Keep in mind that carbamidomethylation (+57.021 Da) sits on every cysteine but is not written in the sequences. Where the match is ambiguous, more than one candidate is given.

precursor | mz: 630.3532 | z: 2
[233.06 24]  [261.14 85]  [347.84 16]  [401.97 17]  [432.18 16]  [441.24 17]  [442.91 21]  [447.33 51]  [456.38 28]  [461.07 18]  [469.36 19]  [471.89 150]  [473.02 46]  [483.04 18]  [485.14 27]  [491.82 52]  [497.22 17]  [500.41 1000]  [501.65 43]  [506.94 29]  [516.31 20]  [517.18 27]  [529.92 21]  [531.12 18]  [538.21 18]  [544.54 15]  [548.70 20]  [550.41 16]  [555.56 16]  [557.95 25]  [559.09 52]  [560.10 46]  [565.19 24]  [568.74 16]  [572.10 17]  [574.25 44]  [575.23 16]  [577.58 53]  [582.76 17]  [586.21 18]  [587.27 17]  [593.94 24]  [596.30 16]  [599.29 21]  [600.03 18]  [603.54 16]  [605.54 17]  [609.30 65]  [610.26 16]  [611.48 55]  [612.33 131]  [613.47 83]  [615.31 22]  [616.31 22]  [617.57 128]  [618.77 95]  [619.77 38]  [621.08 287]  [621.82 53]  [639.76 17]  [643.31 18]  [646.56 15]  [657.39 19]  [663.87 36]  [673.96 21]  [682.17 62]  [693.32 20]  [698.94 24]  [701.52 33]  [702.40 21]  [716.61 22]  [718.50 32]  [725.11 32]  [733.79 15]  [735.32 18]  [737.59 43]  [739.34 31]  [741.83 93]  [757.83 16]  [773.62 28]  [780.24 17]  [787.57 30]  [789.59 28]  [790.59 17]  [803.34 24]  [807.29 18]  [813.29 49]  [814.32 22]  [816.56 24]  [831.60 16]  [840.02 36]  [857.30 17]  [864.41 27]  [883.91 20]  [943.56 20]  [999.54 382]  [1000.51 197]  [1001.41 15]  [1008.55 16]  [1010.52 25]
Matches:
- IFPDGLGISVNK (firm)
Modified residues: none
Molecular formula: C58H94N14O17
Backbone bonds with an ion: 4 of 11
Observed mass: 1258.692 Da
Peak annotations: [(233.06, "a(2)"), (261.14, "y(2) or b(2)"), (447.33, "y(4)"), (500.41, "y(10)++"), (599.29, "y(6)-H2O"), (617.57, "y(6)"), (621.08, "parent-H2O++"), (787.57, "y(8)"), (813.29, "b(8)"), (814.32, "b(8) 13C"), (999.54, "y(10)"), (1000.51, "y(10) 13C")]

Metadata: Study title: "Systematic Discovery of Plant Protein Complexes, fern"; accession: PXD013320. Species of origin: Ceratopteris richardii. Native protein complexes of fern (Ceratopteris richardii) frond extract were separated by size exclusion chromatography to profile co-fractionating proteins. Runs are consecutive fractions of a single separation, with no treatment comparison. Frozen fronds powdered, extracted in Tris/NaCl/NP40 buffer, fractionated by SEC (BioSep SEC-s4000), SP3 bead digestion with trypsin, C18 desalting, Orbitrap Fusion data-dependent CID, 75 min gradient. Sample details: run type: fraction series; material: frond extract; extract: native extract, size exclusion chromatography. Protease used: trypsin. MS/MS acquired on Orbitrap Fusion. Expect fragment mass errors of up to 0.5 m/z.